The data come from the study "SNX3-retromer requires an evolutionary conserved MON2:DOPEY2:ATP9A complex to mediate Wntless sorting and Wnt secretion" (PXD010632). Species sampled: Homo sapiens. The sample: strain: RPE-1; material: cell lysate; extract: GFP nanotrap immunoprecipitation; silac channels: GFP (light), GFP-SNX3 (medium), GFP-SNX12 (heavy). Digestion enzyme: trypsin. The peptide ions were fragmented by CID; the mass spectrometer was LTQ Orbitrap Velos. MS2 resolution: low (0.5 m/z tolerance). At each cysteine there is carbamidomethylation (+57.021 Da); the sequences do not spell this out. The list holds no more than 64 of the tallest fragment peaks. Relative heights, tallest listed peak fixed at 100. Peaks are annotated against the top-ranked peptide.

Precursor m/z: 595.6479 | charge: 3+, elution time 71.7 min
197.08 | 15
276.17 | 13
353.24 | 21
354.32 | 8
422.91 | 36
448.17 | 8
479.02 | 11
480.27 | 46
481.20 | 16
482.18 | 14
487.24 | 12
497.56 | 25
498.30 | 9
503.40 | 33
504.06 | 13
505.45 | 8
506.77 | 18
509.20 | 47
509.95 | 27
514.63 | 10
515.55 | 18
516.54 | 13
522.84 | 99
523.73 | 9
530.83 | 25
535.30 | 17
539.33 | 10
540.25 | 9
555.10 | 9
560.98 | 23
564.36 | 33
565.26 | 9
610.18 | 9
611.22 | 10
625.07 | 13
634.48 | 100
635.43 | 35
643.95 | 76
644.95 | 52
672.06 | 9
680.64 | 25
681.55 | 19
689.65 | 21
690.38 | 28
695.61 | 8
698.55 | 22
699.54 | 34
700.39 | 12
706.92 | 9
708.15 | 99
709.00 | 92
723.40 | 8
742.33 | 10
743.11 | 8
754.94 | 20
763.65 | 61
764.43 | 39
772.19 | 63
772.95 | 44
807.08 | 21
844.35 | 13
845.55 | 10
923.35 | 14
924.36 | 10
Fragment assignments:
b3-NH3: 353.24
y7^2: 422.91
y4: 480.27
y8^2: 487.24
y13^3: 515.55
y9^2: 522.84
b5-NH3: 611.22
y11^2: 643.95
y6-NH3: 690.38
y12^2: 708.15
b6-H2O: 723.40
y13^2: 772.19
b14-H2O^2: 807.08
y7: 844.35
Plausible peptides:
* QLQEELAEHQVPVEK(+8.01)	firm
Chemical formula: C71[13C]6H125N19[15N]2O27 | Mass error: +1.3 ppm | Cleavages seen: 7 of 14 | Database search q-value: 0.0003 | Organism: Homo sapiens | Neutral mass: 1783.922 Da | Order not fixed by the main ion series: Q1-L2, E5-L6, H9-V11, P12-K15